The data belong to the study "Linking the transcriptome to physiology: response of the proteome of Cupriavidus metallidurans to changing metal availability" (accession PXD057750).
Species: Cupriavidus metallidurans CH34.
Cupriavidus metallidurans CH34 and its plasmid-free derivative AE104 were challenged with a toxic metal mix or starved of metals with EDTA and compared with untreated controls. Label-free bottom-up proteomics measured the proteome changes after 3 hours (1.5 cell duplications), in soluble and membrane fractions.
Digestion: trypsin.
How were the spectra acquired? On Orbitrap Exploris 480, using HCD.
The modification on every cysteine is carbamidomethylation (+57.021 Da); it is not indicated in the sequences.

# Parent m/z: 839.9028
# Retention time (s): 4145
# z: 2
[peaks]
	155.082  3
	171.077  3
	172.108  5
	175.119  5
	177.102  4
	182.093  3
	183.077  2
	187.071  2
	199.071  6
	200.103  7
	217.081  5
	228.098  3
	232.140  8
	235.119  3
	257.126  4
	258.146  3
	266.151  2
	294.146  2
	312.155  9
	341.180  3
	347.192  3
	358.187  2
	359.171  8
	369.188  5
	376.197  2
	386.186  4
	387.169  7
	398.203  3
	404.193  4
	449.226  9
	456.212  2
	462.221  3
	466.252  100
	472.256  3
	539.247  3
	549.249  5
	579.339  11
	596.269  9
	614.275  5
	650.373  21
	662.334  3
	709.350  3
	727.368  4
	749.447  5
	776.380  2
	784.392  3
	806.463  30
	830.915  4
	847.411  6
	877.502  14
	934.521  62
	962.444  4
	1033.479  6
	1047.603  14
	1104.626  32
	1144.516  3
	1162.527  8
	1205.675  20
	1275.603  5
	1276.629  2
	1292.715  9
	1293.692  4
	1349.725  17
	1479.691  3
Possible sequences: {"QAGFIEADANLSDAEK": "99%"}
Mods: none; Chemical formula: C71H111N19O28; Precursor mass error: +3.8 ppm; Share of listed intensity explained: 16%; Backbone bonds with an ion: 12 of 15; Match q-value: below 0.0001; Protein: Protein translocase subunit SecA (secA, Q1LIN6); Organism: Cupriavidus metallidurans; Measured neutral mass: 1677.791 Da; Order not fixed by the main ion series: Q1-A2, A14-K16
Peak labels: 1162.527 y11; 387.169 b4-NH3; 200.103 b2; 1033.479 y10; 847.411 y8; 172.108 a2; 549.249 y5; 1275.603 y12; 257.126 b3; 962.444 y9; 404.193 b4; 386.186 b4-H2O; 462.221 y4; 347.192 y3; 662.334 y6; 182.093 b2-H2O; 1479.691 y14; 258.146 y2-H2O; 1144.516 y11-H2O; 776.380 y7; 376.197 a4; 183.077 b2-NH3
Probable second peptide in the scan: ESLGSTGLGAGVAIPHGR, 2+, precursor 839.95. Ions: 175.119 y1; 217.081 b2; 232.140 y2; 466.252 y4; 579.339 y5; 650.373 y6; 806.463 y8; 877.502 y9; 934.521 y10; 1047.603 y11; 1104.626 y12; 1205.675 y13; 1349.725 y15